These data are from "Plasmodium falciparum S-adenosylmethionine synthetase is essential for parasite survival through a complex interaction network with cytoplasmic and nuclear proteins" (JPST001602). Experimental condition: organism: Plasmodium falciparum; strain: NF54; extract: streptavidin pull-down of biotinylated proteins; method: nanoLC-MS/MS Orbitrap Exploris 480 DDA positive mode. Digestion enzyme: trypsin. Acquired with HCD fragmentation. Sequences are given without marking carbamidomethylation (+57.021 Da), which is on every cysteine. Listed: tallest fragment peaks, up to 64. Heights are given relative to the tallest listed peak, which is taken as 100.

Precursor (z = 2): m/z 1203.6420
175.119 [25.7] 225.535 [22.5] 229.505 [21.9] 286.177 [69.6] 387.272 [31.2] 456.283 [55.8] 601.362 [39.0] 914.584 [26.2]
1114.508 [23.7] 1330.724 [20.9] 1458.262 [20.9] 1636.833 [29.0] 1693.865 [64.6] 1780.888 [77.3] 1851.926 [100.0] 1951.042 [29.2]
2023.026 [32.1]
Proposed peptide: TALVAVASGSEDVEYITVVDVLR (prob. 90%)
Mods: none; Bonds covered: 10 of 22; Neutral mass: 2405.269 Da; Residues whose order the peaks leave open: T1-L3, V4-A5, S10-Y15, I16-V18, V19-D20, V21-L22
Ions assigned: 175.119: y1 | 286.177: b3 | 387.272: y3 | 456.283: b5 | 601.362: y5 | 914.584: y8 | 1636.833: y14 | 1693.865: y15 | 1780.888: y16 | 1851.926: y17